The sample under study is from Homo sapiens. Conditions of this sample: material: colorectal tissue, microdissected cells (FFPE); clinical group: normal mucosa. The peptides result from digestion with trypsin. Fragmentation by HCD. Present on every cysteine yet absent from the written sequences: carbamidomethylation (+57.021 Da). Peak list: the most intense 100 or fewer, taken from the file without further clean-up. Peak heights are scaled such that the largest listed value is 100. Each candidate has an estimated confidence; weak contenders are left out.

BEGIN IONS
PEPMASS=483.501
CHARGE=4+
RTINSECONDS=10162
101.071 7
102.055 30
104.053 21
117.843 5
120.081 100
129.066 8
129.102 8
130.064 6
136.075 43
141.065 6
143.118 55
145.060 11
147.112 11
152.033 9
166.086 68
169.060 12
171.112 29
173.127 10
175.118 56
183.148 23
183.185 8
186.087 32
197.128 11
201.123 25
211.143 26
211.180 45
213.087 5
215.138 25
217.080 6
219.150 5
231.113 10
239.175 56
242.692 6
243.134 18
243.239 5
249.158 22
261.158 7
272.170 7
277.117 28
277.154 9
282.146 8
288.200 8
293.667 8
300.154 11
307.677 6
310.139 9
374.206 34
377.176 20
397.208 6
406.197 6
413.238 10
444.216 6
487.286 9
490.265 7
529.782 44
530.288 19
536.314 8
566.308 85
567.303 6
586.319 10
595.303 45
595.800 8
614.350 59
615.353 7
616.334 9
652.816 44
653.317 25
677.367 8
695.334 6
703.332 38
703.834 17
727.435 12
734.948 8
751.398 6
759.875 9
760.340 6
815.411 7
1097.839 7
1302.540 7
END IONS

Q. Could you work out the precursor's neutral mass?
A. 1929.975 Da [(m/z − 1.00728) × 4].

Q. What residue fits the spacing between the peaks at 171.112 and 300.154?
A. The step is 129.042; glutamate (E) has residue mass 129.043 and matches it.

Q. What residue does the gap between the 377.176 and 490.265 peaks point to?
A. Difference 113.089, in line with leucine or isoleucine (L/I) (residue mass 113.084).

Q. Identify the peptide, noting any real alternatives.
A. GIEILTDMSRPVELSDR - 0.99

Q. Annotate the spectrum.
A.
imm(E): 102.055
imm(M): 104.053
a2: 143.118
b2: 171.112
y1: 175.118
b3-H2O: 282.146
b3: 300.154
y3: 377.176
y10^3+: 397.208
b4: 413.238
y4: 490.265
y9^2+: 529.782
y9^2+ isotope: 530.288
y10^2+: 595.303
y10^2+ isotope: 595.800
y11^2+: 652.816
y11^2+ isotope: 653.317
y12^2+: 703.332
y12^2+ isotope: 703.834
y13^2+: 759.875
y7: 815.411

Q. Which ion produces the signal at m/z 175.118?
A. That's y1 at m/z 175.118, in other words the last residue (R), charge 1+.

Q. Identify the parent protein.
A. T-complex protein 1 subunit delta (CCT4, P50991), residues 144 to 160.

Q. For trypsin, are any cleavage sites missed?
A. None present.

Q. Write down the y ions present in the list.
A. y1, y3, y4, y7, y9, y10, y11, y12 and y13.